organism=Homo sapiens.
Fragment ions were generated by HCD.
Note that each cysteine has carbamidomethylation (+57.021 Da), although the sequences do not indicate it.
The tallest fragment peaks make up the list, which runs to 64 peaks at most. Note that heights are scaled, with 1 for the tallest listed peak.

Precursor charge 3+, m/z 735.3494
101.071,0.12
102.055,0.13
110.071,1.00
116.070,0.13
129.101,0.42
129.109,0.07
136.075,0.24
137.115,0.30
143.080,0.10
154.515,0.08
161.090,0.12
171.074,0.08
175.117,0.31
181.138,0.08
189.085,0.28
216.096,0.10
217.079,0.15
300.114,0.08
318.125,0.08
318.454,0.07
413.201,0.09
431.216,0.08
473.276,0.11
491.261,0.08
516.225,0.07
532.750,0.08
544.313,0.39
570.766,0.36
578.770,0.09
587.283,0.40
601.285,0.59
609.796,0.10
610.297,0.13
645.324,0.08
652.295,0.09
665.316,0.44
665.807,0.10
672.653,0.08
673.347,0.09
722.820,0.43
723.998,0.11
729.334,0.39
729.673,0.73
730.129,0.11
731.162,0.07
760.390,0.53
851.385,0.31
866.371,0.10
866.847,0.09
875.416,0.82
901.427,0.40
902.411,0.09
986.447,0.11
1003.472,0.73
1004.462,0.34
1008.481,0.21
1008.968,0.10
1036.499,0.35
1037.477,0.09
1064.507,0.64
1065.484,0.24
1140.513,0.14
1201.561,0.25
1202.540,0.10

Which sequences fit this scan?
STSQVRQNYHQDSEAAINR [0.99]

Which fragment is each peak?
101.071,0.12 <immonium Q>
102.055,0.13 <immonium E>
110.071,1.00 <immonium H>
116.070,0.13 <none>
129.101,0.42 <none>
129.109,0.07 <none>
136.075,0.24 <immonium Y>
137.115,0.30 <none>
143.080,0.10 <internal AA>
154.515,0.08 <none>
161.090,0.12 <a2>
171.074,0.08 <b2-H2O>
175.117,0.31 <y1>
181.138,0.08 <none>
189.085,0.28 <b2>
216.096,0.10 <internal SQ>
217.079,0.15 <internal SE>
300.114,0.08 <none>
318.125,0.08 <none>
318.454,0.07 <none>
413.201,0.09 <none>
431.216,0.08 <none>
473.276,0.11 <y4>
491.261,0.08 <none>
516.225,0.07 <none>
532.750,0.08 <b9 2+>
544.313,0.39 <y5>
570.766,0.36 <y10 2+>
578.770,0.09 <none>
587.283,0.40 <none>
601.285,0.59 <b10 2+>
609.796,0.10 <none>
610.297,0.13 <none>
645.324,0.08 <none>
652.295,0.09 <y11 2+>
665.316,0.44 <b11 2+>
665.807,0.10 <none>
672.653,0.08 <y17 3+>
673.347,0.09 <y6>
722.820,0.43 <b12 2+>
723.998,0.11 <none>
729.334,0.39 <precursor-H2O 3+>
729.673,0.73 <precursor-NH3 3+>
730.129,0.11 <none>
731.162,0.07 <none>
760.390,0.53 <y7>
851.385,0.31 <y14 2+>
866.371,0.10 <b15 2+>
866.847,0.09 <none>
875.416,0.82 <y8>
901.427,0.40 <b8>
902.411,0.09 <none>
986.447,0.11 <y9-NH3>
1003.472,0.73 <y9>
1004.462,0.34 <none>
1008.481,0.21 <y17 2+>
1008.968,0.10 <none>
1036.499,0.35 <a9>
1037.477,0.09 <none>
1064.507,0.64 <b9>
1065.484,0.24 <none>
1140.513,0.14 <y10>
1201.561,0.25 <b10>
1202.540,0.10 <none>